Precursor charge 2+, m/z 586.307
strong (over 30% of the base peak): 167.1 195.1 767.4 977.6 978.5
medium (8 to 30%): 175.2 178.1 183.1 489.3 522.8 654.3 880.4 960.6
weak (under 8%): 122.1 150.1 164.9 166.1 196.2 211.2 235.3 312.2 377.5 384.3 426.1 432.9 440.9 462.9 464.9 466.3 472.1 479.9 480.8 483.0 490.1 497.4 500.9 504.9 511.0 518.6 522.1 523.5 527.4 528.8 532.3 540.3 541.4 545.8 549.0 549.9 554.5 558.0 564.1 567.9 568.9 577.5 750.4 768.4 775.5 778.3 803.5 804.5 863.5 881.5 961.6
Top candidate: GHPILNNNHR - 0.99
Formula: C49H78N20O14; Calculated monoisotopic mass: 1170.6006 Da; Species: Homo sapiens; Neutral mass: 1170.599 Da; Cleavage: one end was not made by the enzyme; Residues whose order the peaks leave open: G1-H2
Marked peaks: 167.1 a2; 175.2 y1; 178.1 b2-17; 195.1 b2; 312.2 y2; 426.1 y3; 489.3 y8^2; 540.3 y4; 654.3 y5; 750.4 y6-17; 767.4 y6; 768.4 y6 13C; 863.5 y7-17; 880.4 y7; 881.5 y7 13C; 960.6 y8-17; 961.6 y8-17 13C; 977.6 y8; 978.5 y8 13C

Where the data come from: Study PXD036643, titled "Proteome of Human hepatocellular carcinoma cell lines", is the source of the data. The biological source of the sample is Homo sapiens. Conditions of this sample: run type: fraction series; strain: HCCLM3; material: cultured cells; health: hepatocellular carcinoma; medium: DMEM with 10% fetal bovine serum; extract: whole-cell lysate tryptic peptides, high-pH reversed-phase fractionated; fraction: 4. Cleavage enzyme: trypsin. Recorded with HCD fragmentation (instrument: Q Exactive HF). The fragment scans are low resolution (about ±0.5 m/z).